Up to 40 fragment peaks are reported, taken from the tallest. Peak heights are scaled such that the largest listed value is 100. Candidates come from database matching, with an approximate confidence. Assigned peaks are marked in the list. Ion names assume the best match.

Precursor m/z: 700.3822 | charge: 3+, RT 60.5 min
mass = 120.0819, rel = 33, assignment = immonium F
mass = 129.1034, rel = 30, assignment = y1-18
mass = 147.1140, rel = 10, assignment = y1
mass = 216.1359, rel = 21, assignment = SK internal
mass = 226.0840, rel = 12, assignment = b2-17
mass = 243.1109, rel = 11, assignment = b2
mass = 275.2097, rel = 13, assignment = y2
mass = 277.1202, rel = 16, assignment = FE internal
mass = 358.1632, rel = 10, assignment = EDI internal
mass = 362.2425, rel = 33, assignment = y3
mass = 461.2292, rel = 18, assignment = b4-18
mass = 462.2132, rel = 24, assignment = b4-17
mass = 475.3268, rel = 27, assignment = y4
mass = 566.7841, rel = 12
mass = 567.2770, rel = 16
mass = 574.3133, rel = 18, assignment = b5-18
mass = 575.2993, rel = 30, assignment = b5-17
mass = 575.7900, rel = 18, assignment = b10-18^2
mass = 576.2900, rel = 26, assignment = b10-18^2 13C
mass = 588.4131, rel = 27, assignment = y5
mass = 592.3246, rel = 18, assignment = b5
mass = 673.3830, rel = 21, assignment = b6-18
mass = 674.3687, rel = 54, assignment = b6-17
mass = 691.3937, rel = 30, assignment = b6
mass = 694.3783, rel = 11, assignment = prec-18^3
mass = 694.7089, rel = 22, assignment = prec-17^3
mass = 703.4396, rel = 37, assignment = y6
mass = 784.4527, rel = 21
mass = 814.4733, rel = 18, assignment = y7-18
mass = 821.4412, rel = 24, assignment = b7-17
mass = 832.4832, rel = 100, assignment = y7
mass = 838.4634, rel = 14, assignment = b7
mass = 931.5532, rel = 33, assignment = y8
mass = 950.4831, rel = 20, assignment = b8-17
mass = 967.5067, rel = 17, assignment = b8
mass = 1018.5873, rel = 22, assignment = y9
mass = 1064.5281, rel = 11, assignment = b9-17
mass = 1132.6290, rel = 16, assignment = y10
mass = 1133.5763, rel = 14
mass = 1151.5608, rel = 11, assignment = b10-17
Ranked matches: {"QNVHLVFENSVEDILSKK": 0.99}
Calculated monoisotopic mass: 2098.1059 Da | Mass error: +9.0 ppm | Protein: Thrombospondin-2 (THBS2, P35442) | Location: 207-224 | Taxon: Homo sapiens | Observed mass: 2098.125 Da | Residues the ladder does not order: Q1-N2, V3-L5

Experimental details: Material from Homo sapiens was analysed. Fragment ions were generated by HCD.